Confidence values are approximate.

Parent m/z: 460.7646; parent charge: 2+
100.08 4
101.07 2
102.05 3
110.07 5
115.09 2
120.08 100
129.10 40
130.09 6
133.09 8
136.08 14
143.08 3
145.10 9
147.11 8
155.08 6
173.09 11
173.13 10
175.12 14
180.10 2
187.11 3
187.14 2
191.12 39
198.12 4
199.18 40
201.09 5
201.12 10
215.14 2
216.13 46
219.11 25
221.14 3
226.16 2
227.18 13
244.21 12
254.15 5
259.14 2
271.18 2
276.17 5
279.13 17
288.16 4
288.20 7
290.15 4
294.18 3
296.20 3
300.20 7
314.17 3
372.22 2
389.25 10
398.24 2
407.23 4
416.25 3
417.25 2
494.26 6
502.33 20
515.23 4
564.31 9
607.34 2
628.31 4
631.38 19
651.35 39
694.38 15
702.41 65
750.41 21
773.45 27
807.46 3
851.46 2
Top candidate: FAAEILTR (confidence 99%)
Modified residues: none
Molecular formula: C42H69N11O12
Theoretical neutral mass: 919.5127 Da
Mass error: +2.1 ppm
Intensity explained: 52%
Protein: J domain-containing protein (EHI_188910, C4M2V8)
Residues: 192-199
Organism: Entamoeba histolytica
Ions assigned: 120.08 [F immonium], 702.41 [y6], 199.18 [internal IL-CO], 191.12 [a2], 773.45 [y7], 219.11 [b2], 502.33 [y4], 631.38 [y5], 175.12 [y1], 227.18 [internal IL], 389.25 [y3], 201.09 [internal AE], 276.17 [y2], 290.15 [b3], 143.08 [internal AA], 102.05 [E immonium], 314.17 [internal AEI], 215.14 [internal LT], 115.09 [internal AA-CO], 372.22 [y3-NH3], 259.14 [y2-NH3], 187.14 [internal LT-CO]
Probable second peptide in the scan: ATVSFEIR (2+), giving 173.09 [b2], 288.20 [y2], 417.25 [y3], 564.31 [y4], 651.35 [y5], 750.41 [y6], 851.46 [y7]

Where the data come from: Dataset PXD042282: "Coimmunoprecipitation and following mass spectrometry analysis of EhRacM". The sample is from Entamoeba histolytica HM-1:IMSS. Conditions of this sample: strain: HM-1:IMSS; material: trophozoites; genotype: empty vector (pEhEx-HA mock); treatment: DSP crosslinking; medium: BIS medium; extract: anti-HA co-immunoprecipitation eluate. Digestion protease: trypsin. Note that the instrument was Orbitrap Fusion Lumos.